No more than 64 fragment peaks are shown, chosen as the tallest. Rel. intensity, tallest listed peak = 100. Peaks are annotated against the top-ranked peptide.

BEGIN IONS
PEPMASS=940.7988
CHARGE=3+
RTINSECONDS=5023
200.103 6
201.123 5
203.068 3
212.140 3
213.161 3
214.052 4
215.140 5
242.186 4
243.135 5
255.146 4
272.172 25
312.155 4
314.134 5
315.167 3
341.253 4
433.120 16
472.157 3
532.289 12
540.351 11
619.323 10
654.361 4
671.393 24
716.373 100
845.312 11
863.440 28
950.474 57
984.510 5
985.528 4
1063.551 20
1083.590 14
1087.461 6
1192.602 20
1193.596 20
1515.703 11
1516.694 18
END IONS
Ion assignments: AQ internal = 200.103, IS internal = 201.123, SD internal = 203.068, LV internal = 213.161, IE-CO internal = 215.140, b(2) = 242.186, IE internal = 243.135, y(2)-NH3 = 255.146, y(2) = 272.172, PSE internal = 314.134, b(3) = 341.253, SDDD internal = 433.120, y(4) = 532.289, b(5) = 540.351, y(5) = 619.323, b(6)-NH3 = 654.361, b(6) = 671.393, y(6) = 716.373, y(7) = 863.440, y(8) = 950.474, b(9) = 984.510, y(9) = 1063.551, b(10) = 1083.590, y(10) = 1192.602, y(10) 13C = 1193.596, b(14) = 1515.703, b(14) 13C = 1516.694
Leading candidate: KLVAQMPSEVSDDDIEISFPSPYPR (almost certain, 99%)
Molecular formula: C125H194N30O42S; Precursor mass error: +2.1 ppm; Explained intensity: 92%; Bond coverage: 15 of 24; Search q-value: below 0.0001; Order not fixed by the main ion series: K1-L2, A4-Q5, P7-E9, S11-D14, P22-Y23, P24-R25

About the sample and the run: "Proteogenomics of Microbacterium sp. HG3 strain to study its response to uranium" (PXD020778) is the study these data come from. Source species: Microbacterium sp. The sample: strain: HG3. Digestion was done with trypsin. The peptides were measured on Q Exactive HF.